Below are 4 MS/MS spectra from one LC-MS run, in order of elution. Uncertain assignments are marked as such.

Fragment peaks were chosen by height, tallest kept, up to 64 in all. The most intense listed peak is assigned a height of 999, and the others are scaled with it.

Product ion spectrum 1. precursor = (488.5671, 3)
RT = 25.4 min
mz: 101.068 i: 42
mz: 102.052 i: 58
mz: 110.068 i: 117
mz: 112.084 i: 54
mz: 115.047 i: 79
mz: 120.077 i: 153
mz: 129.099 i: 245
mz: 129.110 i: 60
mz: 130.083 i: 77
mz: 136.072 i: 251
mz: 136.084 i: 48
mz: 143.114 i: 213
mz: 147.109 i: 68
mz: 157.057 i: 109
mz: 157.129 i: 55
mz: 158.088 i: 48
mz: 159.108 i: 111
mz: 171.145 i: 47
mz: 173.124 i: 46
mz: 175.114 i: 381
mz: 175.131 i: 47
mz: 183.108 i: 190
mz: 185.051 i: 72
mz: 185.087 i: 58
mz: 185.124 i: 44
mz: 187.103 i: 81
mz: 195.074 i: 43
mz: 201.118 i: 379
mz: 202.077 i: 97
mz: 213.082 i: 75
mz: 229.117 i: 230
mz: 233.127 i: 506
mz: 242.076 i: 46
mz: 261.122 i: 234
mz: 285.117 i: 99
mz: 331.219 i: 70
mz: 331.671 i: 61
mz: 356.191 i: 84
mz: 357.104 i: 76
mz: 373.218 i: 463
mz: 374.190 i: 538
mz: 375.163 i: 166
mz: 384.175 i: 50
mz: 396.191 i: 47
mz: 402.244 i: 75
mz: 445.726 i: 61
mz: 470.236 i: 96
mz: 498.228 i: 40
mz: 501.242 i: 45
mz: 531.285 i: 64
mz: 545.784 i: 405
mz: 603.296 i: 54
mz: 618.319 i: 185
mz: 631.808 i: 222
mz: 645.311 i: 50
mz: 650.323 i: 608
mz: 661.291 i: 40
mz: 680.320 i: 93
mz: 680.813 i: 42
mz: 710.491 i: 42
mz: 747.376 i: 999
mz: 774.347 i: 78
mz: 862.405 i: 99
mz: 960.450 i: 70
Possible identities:
  SNGDISVEW(+15.99)ERR: 0.40
  other: 0.60
Identified fragments:
mz: 101.068 i: 42 label: n/a
mz: 102.052 i: 58 label: n/a
mz: 110.068 i: 117 label: n/a
mz: 112.084 i: 54 label: n/a
mz: 115.047 i: 79 label: n/a
mz: 120.077 i: 153 label: n/a
mz: 129.099 i: 245 label: n/a
mz: 129.110 i: 60 label: n/a
mz: 130.083 i: 77 label: n/a
mz: 136.072 i: 251 label: n/a
mz: 136.084 i: 48 label: n/a
mz: 143.114 i: 213 label: n/a
mz: 147.109 i: 68 label: n/a
mz: 157.057 i: 109 label: n/a
mz: 157.129 i: 55 label: n/a
mz: 158.088 i: 48 label: n/a
mz: 159.108 i: 111 label: n/a
mz: 171.145 i: 47 label: n/a
mz: 173.124 i: 46 label: n/a
mz: 175.114 i: 381 label: n/a
mz: 175.131 i: 47 label: n/a
mz: 183.108 i: 190 label: n/a
mz: 185.051 i: 72 label: n/a
mz: 185.087 i: 58 label: n/a
mz: 185.124 i: 44 label: n/a
mz: 187.103 i: 81 label: n/a
mz: 195.074 i: 43 label: n/a
mz: 201.118 i: 379 label: n/a
mz: 202.077 i: 97 label: n/a
mz: 213.082 i: 75 label: n/a
mz: 229.117 i: 230 label: n/a
mz: 233.127 i: 506 label: n/a
mz: 242.076 i: 46 label: b3-17
mz: 261.122 i: 234 label: n/a
mz: 285.117 i: 99 label: n/a
mz: 331.219 i: 70 label: y2
mz: 331.671 i: 61 label: y4^2+
mz: 356.191 i: 84 label: n/a
mz: 357.104 i: 76 label: b4-17
mz: 373.218 i: 463 label: n/a
mz: 374.190 i: 538 label: n/a
mz: 375.163 i: 166 label: n/a
mz: 384.175 i: 50 label: n/a
mz: 396.191 i: 47 label: y5^2+
mz: 402.244 i: 75 label: n/a
mz: 445.726 i: 61 label: y6^2+
mz: 470.236 i: 96 label: n/a
mz: 498.228 i: 40 label: n/a
mz: 501.242 i: 45 label: n/a
mz: 531.285 i: 64 label: n/a
mz: 545.784 i: 405 label: y8^2+
mz: 603.296 i: 54 label: y9^2+
mz: 618.319 i: 185 label: n/a
mz: 631.808 i: 222 label: y10^2+
mz: 645.311 i: 50 label: y4-17
mz: 650.323 i: 608 label: n/a
mz: 661.291 i: 40 label: n/a
mz: 680.320 i: 93 label: y11-17^2+
mz: 680.813 i: 42 label: n/a
mz: 710.491 i: 42 label: n/a
mz: 747.376 i: 999 label: n/a
mz: 774.347 i: 78 label: y5-17
mz: 862.405 i: 99 label: n/a
mz: 960.450 i: 70 label: y7-17

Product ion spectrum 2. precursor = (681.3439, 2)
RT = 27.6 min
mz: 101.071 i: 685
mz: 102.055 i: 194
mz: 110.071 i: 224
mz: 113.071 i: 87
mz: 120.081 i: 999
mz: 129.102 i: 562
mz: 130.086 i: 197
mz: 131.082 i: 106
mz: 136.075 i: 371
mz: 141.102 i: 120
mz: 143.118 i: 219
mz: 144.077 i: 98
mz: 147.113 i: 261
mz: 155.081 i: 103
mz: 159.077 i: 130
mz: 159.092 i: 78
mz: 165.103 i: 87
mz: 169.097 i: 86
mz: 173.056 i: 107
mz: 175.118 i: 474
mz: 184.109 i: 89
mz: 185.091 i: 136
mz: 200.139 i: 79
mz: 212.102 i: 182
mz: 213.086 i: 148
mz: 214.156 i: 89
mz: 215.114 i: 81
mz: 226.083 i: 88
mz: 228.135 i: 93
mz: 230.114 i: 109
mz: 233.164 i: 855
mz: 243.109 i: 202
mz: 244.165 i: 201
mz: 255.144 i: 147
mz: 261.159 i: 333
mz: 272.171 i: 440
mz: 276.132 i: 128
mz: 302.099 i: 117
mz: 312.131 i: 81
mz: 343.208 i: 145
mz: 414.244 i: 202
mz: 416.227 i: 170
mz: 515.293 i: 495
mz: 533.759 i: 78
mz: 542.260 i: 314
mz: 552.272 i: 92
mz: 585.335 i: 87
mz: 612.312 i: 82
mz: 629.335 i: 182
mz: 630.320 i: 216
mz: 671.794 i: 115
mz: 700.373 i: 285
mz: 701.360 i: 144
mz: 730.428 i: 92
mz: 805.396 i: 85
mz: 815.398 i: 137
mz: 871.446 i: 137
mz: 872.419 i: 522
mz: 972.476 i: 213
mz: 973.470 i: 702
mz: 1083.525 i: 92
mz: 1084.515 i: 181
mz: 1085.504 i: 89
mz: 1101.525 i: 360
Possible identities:
  LFQTGN(+0.98)ANTAAPR: 0.50
  LFQTGNAN(+0.98)TAAPR: 0.45
Identified fragments (best match):
mz: 101.071 i: 685 label: Q immonium
mz: 102.055 i: 194 label: n/a
mz: 110.071 i: 224 label: n/a
mz: 113.071 i: 87 label: n/a
mz: 120.081 i: 999 label: F immonium
mz: 129.102 i: 562 label: n/a
mz: 130.086 i: 197 label: n/a
mz: 131.082 i: 106 label: int TG-28
mz: 136.075 i: 371 label: n/a
mz: 141.102 i: 120 label: int AP-28
mz: 143.118 i: 219 label: n/a
mz: 144.077 i: 98 label: n/a
mz: 147.113 i: 261 label: n/a
mz: 155.081 i: 103 label: n/a
mz: 159.077 i: 130 label: int TG
mz: 159.092 i: 78 label: n/a
mz: 165.103 i: 87 label: n/a
mz: 169.097 i: 86 label: int AP
mz: 173.056 i: 107 label: int GN(+0.98)
mz: 175.118 i: 474 label: y1
mz: 184.109 i: 89 label: n/a
mz: 185.091 i: 136 label: n/a
mz: 200.139 i: 79 label: n/a
mz: 212.102 i: 182 label: int QT-18
mz: 213.086 i: 148 label: n/a
mz: 214.156 i: 89 label: n/a
mz: 215.114 i: 81 label: n/a
mz: 226.083 i: 88 label: n/a
mz: 228.135 i: 93 label: n/a
mz: 230.114 i: 109 label: int QT
mz: 233.164 i: 855 label: a2
mz: 243.109 i: 202 label: n/a
mz: 244.165 i: 201 label: n/a
mz: 255.144 i: 147 label: y2-17
mz: 261.159 i: 333 label: b2
mz: 272.171 i: 440 label: y2
mz: 276.132 i: 128 label: int FQ
mz: 302.099 i: 117 label: n/a
mz: 312.131 i: 81 label: n/a
mz: 343.208 i: 145 label: y3
mz: 414.244 i: 202 label: y4
mz: 416.227 i: 170 label: n/a
mz: 515.293 i: 495 label: y5
mz: 533.759 i: 78 label: n/a
mz: 542.260 i: 314 label: y11-18^2+
mz: 552.272 i: 92 label: n/a
mz: 585.335 i: 87 label: n/a
mz: 612.312 i: 82 label: y6-17
mz: 629.335 i: 182 label: y6
mz: 630.320 i: 216 label: n/a
mz: 671.794 i: 115 label: n/a
mz: 700.373 i: 285 label: y7
mz: 701.360 i: 144 label: n/a
mz: 730.428 i: 92 label: n/a
mz: 805.396 i: 85 label: n/a
mz: 815.398 i: 137 label: y8
mz: 871.446 i: 137 label: n/a
mz: 872.419 i: 522 label: y9
mz: 972.476 i: 213 label: n/a
mz: 973.470 i: 702 label: y10
mz: 1083.525 i: 92 label: n/a
mz: 1084.515 i: 181 label: n/a
mz: 1085.504 i: 89 label: n/a
mz: 1101.525 i: 360 label: y11

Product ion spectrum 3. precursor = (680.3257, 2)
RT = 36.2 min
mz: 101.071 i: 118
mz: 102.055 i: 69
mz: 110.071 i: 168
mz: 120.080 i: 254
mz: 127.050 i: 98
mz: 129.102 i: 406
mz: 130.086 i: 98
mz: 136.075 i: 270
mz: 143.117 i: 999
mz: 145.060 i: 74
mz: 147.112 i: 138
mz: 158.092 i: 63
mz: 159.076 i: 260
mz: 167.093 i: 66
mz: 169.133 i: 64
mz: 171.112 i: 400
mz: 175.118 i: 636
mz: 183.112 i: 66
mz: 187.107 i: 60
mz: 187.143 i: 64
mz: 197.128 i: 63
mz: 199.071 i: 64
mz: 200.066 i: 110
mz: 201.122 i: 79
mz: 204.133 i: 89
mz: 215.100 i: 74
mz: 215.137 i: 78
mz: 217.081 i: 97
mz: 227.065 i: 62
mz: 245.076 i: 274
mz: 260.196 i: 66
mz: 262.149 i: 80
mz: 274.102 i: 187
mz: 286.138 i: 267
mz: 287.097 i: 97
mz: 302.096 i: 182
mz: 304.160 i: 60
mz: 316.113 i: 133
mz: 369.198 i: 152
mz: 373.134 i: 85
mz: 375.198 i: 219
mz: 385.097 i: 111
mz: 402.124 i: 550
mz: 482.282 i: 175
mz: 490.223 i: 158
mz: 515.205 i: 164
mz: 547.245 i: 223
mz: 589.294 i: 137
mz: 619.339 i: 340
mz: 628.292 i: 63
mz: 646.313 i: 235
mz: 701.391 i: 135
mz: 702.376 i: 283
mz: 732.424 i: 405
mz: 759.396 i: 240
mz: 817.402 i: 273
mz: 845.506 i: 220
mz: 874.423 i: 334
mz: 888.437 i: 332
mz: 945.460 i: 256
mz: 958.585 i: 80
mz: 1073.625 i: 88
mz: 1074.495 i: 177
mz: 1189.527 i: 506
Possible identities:
  AVDEADLVD(+57.02)AER: 0.30
  AVDE(+57.02)ADLVDAER: 0.20
  AVDEAD(+57.02)LVDAER: 0.20
  other: 0.30
Identified fragments (best match):
mz: 101.071 i: 118 label: n/a
mz: 102.055 i: 69 label: E immonium
mz: 110.071 i: 168 label: n/a
mz: 120.080 i: 254 label: n/a
mz: 127.050 i: 98 label: n/a
mz: 129.102 i: 406 label: n/a
mz: 130.086 i: 98 label: n/a
mz: 136.075 i: 270 label: n/a
mz: 143.117 i: 999 label: a2
mz: 145.060 i: 74 label: n/a
mz: 147.112 i: 138 label: n/a
mz: 158.092 i: 63 label: y1-17
mz: 159.076 i: 260 label: n/a
mz: 167.093 i: 66 label: n/a
mz: 169.133 i: 64 label: n/a
mz: 171.112 i: 400 label: b2
mz: 175.118 i: 636 label: y1
mz: 183.112 i: 66 label: n/a
mz: 187.107 i: 60 label: n/a
mz: 187.143 i: 64 label: n/a
mz: 197.128 i: 63 label: n/a
mz: 199.071 i: 64 label: n/a
mz: 200.066 i: 110 label: n/a
mz: 201.122 i: 79 label: n/a
mz: 204.133 i: 89 label: n/a
mz: 215.100 i: 74 label: n/a
mz: 215.137 i: 78 label: n/a
mz: 217.081 i: 97 label: n/a
mz: 227.065 i: 62 label: n/a
mz: 245.076 i: 274 label: n/a
mz: 260.196 i: 66 label: n/a
mz: 262.149 i: 80 label: n/a
mz: 274.102 i: 187 label: n/a
mz: 286.138 i: 267 label: b3
mz: 287.097 i: 97 label: n/a
mz: 302.096 i: 182 label: n/a
mz: 304.160 i: 60 label: y2
mz: 316.113 i: 133 label: int DEA
mz: 369.198 i: 152 label: n/a
mz: 373.134 i: 85 label: int D(+57.02)AE
mz: 375.198 i: 219 label: y3
mz: 385.097 i: 111 label: n/a
mz: 402.124 i: 550 label: n/a
mz: 482.282 i: 175 label: n/a
mz: 490.223 i: 158 label: n/a
mz: 515.205 i: 164 label: n/a
mz: 547.245 i: 223 label: y4
mz: 589.294 i: 137 label: n/a
mz: 619.339 i: 340 label: n/a
mz: 628.292 i: 63 label: n/a
mz: 646.313 i: 235 label: y5
mz: 701.391 i: 135 label: n/a
mz: 702.376 i: 283 label: n/a
mz: 732.424 i: 405 label: n/a
mz: 759.396 i: 240 label: y6
mz: 817.402 i: 273 label: n/a
mz: 845.506 i: 220 label: n/a
mz: 874.423 i: 334 label: y7
mz: 888.437 i: 332 label: n/a
mz: 945.460 i: 256 label: y8
mz: 958.585 i: 80 label: n/a
mz: 1073.625 i: 88 label: n/a
mz: 1074.495 i: 177 label: y9
mz: 1189.527 i: 506 label: y10

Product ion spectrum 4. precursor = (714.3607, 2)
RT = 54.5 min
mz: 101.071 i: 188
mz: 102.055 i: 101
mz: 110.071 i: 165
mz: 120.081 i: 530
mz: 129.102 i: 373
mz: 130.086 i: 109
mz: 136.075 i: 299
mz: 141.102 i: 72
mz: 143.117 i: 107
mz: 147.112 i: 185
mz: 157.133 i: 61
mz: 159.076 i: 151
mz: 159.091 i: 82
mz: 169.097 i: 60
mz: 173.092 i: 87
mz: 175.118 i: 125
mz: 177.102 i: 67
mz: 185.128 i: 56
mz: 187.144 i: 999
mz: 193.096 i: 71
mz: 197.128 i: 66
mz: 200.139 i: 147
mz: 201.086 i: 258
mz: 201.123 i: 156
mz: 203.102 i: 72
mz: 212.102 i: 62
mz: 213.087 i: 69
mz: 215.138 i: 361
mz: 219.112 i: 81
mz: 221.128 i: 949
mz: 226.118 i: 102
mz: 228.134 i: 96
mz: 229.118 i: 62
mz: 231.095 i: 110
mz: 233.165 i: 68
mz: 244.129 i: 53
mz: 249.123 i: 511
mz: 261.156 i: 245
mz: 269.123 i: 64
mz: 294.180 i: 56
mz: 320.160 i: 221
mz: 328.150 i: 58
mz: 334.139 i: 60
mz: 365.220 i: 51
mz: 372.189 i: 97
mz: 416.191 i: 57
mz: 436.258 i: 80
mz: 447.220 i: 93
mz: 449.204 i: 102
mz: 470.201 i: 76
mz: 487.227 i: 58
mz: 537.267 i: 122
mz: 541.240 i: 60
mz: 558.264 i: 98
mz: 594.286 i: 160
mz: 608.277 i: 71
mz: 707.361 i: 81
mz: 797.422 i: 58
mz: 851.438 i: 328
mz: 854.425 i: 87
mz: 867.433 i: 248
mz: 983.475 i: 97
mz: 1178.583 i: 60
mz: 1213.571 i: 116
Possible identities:
  TLTEEFIFE(+57.02)NK: 0.35
  TLTEE(+57.02)FIFENK: 0.05
  other: 0.60
Identified fragments (best match):
mz: 101.071 i: 188 label: n/a
mz: 102.055 i: 101 label: E immonium
mz: 110.071 i: 165 label: n/a
mz: 120.081 i: 530 label: F immonium
mz: 129.102 i: 373 label: y1-18
mz: 130.086 i: 109 label: y1-17
mz: 136.075 i: 299 label: n/a
mz: 141.102 i: 72 label: n/a
mz: 143.117 i: 107 label: n/a
mz: 147.112 i: 185 label: y1
mz: 157.133 i: 61 label: n/a
mz: 159.076 i: 151 label: n/a
mz: 159.091 i: 82 label: n/a
mz: 169.097 i: 60 label: n/a
mz: 173.092 i: 87 label: n/a
mz: 175.118 i: 125 label: n/a
mz: 177.102 i: 67 label: n/a
mz: 185.128 i: 56 label: n/a
mz: 187.144 i: 999 label: a2
mz: 193.096 i: 71 label: n/a
mz: 197.128 i: 66 label: b2-18
mz: 200.139 i: 147 label: n/a
mz: 201.086 i: 258 label: n/a
mz: 201.123 i: 156 label: n/a
mz: 203.102 i: 72 label: n/a
mz: 212.102 i: 62 label: n/a
mz: 213.087 i: 69 label: n/a
mz: 215.138 i: 361 label: b2
mz: 219.112 i: 81 label: n/a
mz: 221.128 i: 949 label: n/a
mz: 226.118 i: 102 label: n/a
mz: 228.134 i: 96 label: n/a
mz: 229.118 i: 62 label: n/a
mz: 231.095 i: 110 label: n/a
mz: 233.165 i: 68 label: n/a
mz: 244.129 i: 53 label: y2-17
mz: 249.123 i: 511 label: n/a
mz: 261.156 i: 245 label: y2
mz: 269.123 i: 64 label: n/a
mz: 294.180 i: 56 label: n/a
mz: 320.160 i: 221 label: n/a
mz: 328.150 i: 58 label: n/a
mz: 334.139 i: 60 label: n/a
mz: 365.220 i: 51 label: n/a
mz: 372.189 i: 97 label: n/a
mz: 416.191 i: 57 label: n/a
mz: 436.258 i: 80 label: n/a
mz: 447.220 i: 93 label: y3
mz: 449.204 i: 102 label: n/a
mz: 470.201 i: 76 label: n/a
mz: 487.227 i: 58 label: n/a
mz: 537.267 i: 122 label: int EFIF
mz: 541.240 i: 60 label: n/a
mz: 558.264 i: 98 label: n/a
mz: 594.286 i: 160 label: y4
mz: 608.277 i: 71 label: n/a
mz: 707.361 i: 81 label: y5
mz: 797.422 i: 58 label: n/a
mz: 851.438 i: 328 label: n/a
mz: 854.425 i: 87 label: y6
mz: 867.433 i: 248 label: n/a
mz: 983.475 i: 97 label: y7
mz: 1178.583 i: 60 label: n/a
mz: 1213.571 i: 116 label: y9

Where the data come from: The sample material stems from Phaeodactylum tricornutum. Sample details: material: cells. Proteolysis: trypsin. Data were collected on Q Exactive Plus.